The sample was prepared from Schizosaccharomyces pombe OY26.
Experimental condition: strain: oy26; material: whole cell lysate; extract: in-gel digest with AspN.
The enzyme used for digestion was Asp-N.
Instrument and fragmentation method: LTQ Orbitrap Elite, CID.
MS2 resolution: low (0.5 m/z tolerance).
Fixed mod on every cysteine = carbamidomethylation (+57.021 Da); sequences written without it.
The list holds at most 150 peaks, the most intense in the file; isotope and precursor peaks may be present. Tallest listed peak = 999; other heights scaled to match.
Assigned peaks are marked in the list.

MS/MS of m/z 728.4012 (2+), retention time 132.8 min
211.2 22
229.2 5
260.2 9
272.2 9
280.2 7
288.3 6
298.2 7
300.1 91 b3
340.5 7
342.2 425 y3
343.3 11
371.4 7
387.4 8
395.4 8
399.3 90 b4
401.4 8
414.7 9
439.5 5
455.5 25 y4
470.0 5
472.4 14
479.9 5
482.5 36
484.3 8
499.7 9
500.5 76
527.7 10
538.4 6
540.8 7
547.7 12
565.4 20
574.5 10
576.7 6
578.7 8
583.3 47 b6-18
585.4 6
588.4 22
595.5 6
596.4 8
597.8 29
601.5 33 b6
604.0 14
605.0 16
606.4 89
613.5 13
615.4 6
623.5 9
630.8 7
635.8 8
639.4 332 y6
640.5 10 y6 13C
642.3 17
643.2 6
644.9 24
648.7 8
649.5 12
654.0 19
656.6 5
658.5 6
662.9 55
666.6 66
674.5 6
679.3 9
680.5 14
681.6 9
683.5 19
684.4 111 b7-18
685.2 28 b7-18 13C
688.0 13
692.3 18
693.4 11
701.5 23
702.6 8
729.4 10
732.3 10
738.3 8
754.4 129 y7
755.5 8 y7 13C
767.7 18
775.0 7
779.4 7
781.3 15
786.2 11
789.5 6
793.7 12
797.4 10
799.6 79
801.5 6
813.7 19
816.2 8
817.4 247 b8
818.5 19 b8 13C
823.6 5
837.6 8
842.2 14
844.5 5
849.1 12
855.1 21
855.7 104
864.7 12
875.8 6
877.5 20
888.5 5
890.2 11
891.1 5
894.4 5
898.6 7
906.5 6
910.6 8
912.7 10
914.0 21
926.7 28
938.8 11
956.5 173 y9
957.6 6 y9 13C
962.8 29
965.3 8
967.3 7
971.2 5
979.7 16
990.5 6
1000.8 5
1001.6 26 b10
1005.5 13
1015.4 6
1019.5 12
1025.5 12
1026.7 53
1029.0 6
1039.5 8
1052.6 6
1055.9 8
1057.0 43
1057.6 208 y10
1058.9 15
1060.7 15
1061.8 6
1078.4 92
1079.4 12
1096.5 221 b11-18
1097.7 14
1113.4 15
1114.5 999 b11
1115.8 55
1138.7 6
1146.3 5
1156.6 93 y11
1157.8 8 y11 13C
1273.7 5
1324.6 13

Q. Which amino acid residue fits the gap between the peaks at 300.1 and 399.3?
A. With a residue mass of 99.1, valine (V) matches the gap of 99.2.

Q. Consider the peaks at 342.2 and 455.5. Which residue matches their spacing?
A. Here the gap is 113.3, a match for leucine or isoleucine (L/I) with its residue mass of 113.1.

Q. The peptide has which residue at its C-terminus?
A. Leucine or isoleucine, written L/I.

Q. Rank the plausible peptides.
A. DAIVTTTDPSLPLL, 99%

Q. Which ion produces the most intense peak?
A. m/z: 1114.5 | Ion: b11 | Description: the first 11 residues (DAIVTTTDPSL), charge 1+

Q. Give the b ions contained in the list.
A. b3, b4, b6, b8, b10 and b11.

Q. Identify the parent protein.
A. Probable sulfite reductase [NADPH] flavoprotein component (SPCC584.01c, Q09878), residues 182 to 195.

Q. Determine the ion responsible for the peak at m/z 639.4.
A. The ion observed at m/z 639.4 is y6. It represents the last 6 residues (PSLPLL), charge 1+.